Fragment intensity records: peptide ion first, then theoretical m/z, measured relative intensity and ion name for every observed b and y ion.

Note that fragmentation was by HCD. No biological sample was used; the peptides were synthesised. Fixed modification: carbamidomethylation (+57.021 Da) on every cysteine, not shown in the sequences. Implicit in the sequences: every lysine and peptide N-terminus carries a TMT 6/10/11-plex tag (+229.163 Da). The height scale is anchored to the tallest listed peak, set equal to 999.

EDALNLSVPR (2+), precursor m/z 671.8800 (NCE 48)
175.119 470 y1
272.172 589 y2
359.213 250 b1
371.240 70 y3
458.272 80 y4
474.240 999 b2
545.277 939 b3
571.356 50 y5
658.361 539 b4
685.399 40 y6
772.404 719 b5
798.483 20 y7
869.520 180 y8
885.488 80 b6
972.520 50 b7
984.547 30 y9

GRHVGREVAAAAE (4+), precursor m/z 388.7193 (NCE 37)
148.060 999 y1
219.098 90 y2
222.150 120 b2^2
287.192 40 b1
290.679 20 b3^2
298.186 110 b6^3
340.214 30 b4^2
341.200 340 b7^3
368.724 50 b5^2
374.223 280 b8^3
397.902 490 b9^3
421.581 380 b10^3
443.293 70 b2
445.260 80 b11^3
446.775 100 b6^2
511.296 140 b7^2
560.831 220 b8^2
596.349 519 b9^2
631.868 300 b10^2

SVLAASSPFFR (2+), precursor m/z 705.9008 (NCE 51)
175.119 579 y1
317.202 999 b1
322.187 90 y2
416.271 769 b2
469.256 20 y3
529.355 799 b3
566.309 120 y4
600.392 759 b4
653.341 30 y5
671.429 270 b5
758.461 110 b6
811.410 20 y7
845.493 20 b7
882.447 20 y8
995.531 10 y9